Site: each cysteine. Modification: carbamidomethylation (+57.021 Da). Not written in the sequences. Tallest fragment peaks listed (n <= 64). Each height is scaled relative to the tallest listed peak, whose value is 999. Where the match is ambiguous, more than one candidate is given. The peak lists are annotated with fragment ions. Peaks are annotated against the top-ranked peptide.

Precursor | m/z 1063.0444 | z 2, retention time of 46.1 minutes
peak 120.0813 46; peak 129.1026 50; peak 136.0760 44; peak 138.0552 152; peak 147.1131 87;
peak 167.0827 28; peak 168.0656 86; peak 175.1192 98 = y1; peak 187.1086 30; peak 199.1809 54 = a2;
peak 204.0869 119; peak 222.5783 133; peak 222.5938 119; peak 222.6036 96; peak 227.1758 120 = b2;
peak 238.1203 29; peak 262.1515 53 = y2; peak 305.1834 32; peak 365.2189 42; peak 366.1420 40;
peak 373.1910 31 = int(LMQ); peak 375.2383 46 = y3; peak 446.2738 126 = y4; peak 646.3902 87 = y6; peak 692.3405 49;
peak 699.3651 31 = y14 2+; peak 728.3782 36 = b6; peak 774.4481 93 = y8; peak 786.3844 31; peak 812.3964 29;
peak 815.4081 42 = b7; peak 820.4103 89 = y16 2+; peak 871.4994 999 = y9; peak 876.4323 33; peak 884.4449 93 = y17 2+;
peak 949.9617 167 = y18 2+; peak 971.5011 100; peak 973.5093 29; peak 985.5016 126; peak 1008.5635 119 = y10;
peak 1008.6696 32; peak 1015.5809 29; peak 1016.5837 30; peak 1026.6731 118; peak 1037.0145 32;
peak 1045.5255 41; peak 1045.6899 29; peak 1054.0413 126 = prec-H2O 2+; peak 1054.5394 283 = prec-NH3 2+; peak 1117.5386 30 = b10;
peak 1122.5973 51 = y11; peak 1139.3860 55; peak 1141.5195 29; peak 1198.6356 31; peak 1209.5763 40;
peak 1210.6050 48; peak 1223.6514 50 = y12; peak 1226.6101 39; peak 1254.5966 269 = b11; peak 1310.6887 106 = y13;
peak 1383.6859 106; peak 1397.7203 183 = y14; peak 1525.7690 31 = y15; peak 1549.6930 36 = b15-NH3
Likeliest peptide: LLMQNQSSTNHPGASIALSR, high
Modified residues: none; Share of listed intensity explained: 61%; Neutral mass: 2124.074 Da; Residues the ladder does not order: G13-A14, S15-I16

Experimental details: This one is from Homo sapiens. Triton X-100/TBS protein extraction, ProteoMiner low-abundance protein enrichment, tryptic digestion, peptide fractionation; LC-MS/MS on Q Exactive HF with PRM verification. The sample: material: kidney tissue; method: LC-MS/MS, Q Exactive HF. Peptides were produced with trypsin as the protease. Peptides were fragmented with HCD.